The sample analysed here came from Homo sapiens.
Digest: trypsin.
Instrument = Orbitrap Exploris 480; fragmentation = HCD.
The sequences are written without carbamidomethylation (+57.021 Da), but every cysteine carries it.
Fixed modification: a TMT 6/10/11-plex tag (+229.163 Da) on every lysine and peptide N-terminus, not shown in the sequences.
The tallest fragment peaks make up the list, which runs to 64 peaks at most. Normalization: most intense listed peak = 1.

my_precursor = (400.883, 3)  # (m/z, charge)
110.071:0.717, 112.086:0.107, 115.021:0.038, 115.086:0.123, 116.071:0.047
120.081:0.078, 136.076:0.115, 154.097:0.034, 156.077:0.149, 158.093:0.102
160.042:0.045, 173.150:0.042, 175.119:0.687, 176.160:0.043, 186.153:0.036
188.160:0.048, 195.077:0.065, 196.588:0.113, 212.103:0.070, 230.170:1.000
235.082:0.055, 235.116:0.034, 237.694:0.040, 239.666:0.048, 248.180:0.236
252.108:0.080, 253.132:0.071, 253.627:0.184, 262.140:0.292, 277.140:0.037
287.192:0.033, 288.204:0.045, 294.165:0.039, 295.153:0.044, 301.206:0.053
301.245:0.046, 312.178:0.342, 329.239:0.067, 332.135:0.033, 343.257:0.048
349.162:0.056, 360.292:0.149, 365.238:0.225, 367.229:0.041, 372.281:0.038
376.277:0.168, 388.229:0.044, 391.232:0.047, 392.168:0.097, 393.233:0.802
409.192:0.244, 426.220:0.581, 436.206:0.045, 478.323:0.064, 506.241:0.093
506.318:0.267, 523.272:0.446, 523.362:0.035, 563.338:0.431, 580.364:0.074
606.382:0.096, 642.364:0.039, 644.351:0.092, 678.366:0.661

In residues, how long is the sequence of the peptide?
Number of residues: 8.

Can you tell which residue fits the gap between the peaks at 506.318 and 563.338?
A difference of 57.020 is observed; it matches glycine (G), residue mass 57.021.

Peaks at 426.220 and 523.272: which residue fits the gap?
Gap of 97.052 observed, consistent with residue mass 97.053 for proline (P).

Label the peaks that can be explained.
{"110.071": "imm. H", "112.086": "imm. R-NH3", "136.076": "imm. Y", "158.093": "y1-NH3+", "175.119": "y1+", "212.103": "internal PN", "230.170": "tag ion", "252.108": "internal NH", "253.627": "y4-NH3++", "262.140": "y4++", "294.165": "y2-H2O+", "295.153": "y2-NH3+", "312.178": "y2+", "349.162": "internal PNH", "365.238": "a1+", "393.233": "b1+", "409.192": "y3-NH3+", "426.220": "y3+", "478.323": "a2+", "506.241": "y4-NH3+", "506.318": "b2+", "523.272": "y4+", "563.338": "b3+", "678.366": "b4+"}

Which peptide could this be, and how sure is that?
{"YLGDPNHR": "very strong"}

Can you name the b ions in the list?
b1, b2, b3 and b4.

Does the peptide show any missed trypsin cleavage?
No missed cleavages.

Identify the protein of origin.
Carbohydrate sulfotransferase 10 (CHST10, O43529), residues 243 to 250.

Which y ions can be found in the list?
y1, y2, y3 and y4.